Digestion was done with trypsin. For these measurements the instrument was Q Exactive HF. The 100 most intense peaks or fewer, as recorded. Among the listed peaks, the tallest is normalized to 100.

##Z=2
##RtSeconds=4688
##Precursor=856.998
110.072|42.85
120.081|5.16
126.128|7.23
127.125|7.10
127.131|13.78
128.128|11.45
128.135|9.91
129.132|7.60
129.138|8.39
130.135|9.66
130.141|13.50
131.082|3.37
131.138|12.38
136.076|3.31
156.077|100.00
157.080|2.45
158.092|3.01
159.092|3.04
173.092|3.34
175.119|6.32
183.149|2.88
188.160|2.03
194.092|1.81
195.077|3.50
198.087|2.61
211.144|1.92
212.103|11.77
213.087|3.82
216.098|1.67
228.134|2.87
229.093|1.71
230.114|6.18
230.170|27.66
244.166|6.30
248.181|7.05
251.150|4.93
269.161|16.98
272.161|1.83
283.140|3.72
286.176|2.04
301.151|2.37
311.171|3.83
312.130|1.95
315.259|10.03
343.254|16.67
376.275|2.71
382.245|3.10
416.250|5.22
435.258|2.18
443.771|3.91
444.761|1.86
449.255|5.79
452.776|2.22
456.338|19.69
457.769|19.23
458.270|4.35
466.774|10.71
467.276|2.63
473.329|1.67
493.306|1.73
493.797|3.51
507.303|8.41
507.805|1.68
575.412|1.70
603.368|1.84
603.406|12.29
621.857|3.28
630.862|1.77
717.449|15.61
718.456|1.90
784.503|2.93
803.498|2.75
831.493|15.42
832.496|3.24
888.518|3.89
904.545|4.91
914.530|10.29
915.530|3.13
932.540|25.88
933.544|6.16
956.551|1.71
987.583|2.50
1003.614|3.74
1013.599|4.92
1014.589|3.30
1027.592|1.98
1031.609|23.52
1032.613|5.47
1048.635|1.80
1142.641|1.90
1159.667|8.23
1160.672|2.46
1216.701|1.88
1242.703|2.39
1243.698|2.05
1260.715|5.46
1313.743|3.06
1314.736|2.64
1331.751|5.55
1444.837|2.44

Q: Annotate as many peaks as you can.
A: {"110.072": "imm H", "120.081": "imm F", "126.128": "tag reporter", "127.125": "tag reporter", "127.131": "tag reporter", "128.128": "tag reporter", "128.135": "tag reporter", "129.132": "tag reporter", "129.138": "tag reporter", "130.135": "tag reporter", "130.141": "tag reporter", "131.138": "tag reporter", "156.077": "y1", "157.080": "y1 isotope", "173.092": "TA internal", "198.087": "NT-H2O internal", "212.103": "QT-H2O internal", "216.098": "NT internal", "228.134": "VQ internal", "229.093": "NN internal", "230.114": "QT internal", "230.170": "intact tag", "251.150": "y2-H2O", "269.161": "y2", "283.140": "QTA-H2O internal", "286.176": "TAL internal", "301.151": "QTA internal", "315.259": "a1", "343.254": "b1", "382.245": "y3", "456.338": "b2", "575.412": "a3", "603.406": "b3", "717.449": "b4", "718.456": "b4 isotope", "803.498": "a5", "831.493": "b5", "832.496": "b5 isotope", "904.545": "a6", "914.530": "b6-H2O", "915.530": "b6-H2O isotope", "932.540": "b6", "933.544": "b6 isotope", "1003.614": "a7", "1013.599": "b7-H2O", "1014.589": "b7-NH3", "1031.609": "b7", "1032.613": "b7 isotope", "1142.641": "b8-NH3", "1159.667": "b8", "1160.672": "b8 isotope", "1242.703": "b9-H2O", "1243.698": "b9-H2O isotope", "1260.715": "b9", "1313.743": "b10-H2O", "1314.736": "b10-H2O isotope", "1331.751": "b10", "1444.837": "b11"}

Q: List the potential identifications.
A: (+229.16)-ILFNNTVQTALIH
Conf.: 99%

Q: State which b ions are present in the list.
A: b1, b2, b3, b4, b5, b6, b7, b8, b9, b10 and b11.